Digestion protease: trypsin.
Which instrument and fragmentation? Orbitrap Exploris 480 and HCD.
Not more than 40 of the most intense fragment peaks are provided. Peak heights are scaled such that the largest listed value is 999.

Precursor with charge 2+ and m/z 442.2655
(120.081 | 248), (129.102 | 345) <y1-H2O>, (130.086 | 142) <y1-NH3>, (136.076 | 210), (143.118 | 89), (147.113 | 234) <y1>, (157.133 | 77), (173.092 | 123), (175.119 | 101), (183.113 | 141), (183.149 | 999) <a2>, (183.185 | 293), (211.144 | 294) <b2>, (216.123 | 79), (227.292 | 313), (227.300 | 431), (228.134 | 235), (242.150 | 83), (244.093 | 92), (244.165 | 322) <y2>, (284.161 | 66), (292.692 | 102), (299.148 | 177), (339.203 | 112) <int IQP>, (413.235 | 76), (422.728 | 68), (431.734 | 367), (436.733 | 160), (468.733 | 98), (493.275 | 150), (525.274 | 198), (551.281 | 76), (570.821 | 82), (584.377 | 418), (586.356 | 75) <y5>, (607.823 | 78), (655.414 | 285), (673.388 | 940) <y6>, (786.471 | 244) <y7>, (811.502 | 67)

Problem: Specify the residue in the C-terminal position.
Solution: The residue is lysine (K).

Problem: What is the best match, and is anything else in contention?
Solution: PISTIQPK - firm, 99%

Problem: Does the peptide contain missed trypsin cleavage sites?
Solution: Missed cleavages: none.

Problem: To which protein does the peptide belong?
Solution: Complement component C8 gamma chain (C8G, P07360), residues 32 to 39.

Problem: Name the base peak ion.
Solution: The peak at m/z 183.149 comes from a2, that is, the first 2 residues (PI), charge 1+, minus CO.